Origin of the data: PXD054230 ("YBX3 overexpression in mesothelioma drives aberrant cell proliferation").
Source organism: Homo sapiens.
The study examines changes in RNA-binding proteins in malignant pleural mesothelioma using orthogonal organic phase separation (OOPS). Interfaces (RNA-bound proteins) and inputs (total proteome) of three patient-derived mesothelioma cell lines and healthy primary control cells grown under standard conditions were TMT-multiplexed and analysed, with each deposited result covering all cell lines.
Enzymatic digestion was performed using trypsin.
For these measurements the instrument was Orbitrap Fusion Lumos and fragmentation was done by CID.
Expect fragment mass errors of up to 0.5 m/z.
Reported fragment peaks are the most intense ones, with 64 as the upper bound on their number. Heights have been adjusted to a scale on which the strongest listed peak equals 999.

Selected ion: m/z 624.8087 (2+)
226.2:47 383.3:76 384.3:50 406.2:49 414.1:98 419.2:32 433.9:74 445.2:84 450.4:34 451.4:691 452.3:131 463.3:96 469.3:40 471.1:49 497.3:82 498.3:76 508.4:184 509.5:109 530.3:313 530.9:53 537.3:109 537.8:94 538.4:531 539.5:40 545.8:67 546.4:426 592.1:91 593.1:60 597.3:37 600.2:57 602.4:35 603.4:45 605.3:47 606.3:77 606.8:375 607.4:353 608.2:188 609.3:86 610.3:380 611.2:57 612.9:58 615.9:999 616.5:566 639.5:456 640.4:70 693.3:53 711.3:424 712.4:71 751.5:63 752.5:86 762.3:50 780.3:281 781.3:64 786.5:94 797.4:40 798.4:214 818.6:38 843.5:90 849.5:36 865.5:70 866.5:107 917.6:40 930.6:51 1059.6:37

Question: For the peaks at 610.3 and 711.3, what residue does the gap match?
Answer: It works out to 101.0, which fits threonine (T) (residue mass 101.0).

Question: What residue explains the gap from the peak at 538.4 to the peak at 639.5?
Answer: The residue matching the gap of 101.1 is threonine (T), residue mass 101.0.

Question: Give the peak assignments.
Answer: y1+ +K[TMTpro] 451.4, y2+ +S 538.4, y3+ +T 639.5, y4+ +F 786.5, y5+ +G 843.5, y6+ +S 930.6, y7+ +E 1059.6, y7++ 530.3, b3+ +[Acetyl]-M[Oxidation]ES 406.2, b4+ +G 463.3, b5+ +F 610.3, b6+ +T 711.3, b7+ +S 798.4, b4-H2O+ 445.2, b6-H2O+ 693.3, b7-H2O+ 780.3, parent-H2O++ 615.9, y1+ isotope 452.3, y2+ isotope 539.5, b5+ isotope 611.2, y3+ isotope 640.4, b6+ isotope 712.4, b7-H2O+ isotope 781.3

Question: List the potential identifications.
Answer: [Acetyl]-M[Oxidation]ESGFTSK[TMTpro]
Chance of being right: 0.99

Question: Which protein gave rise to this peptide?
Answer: Nicotinamide N-methyltransferase (NNMT, P40261), residues 1 to 8.

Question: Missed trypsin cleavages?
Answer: No missed cleavages.

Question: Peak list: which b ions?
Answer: b3, b4, b5, b6 and b7.

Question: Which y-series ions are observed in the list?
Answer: y1, y2, y3, y4, y5, y6 and y7.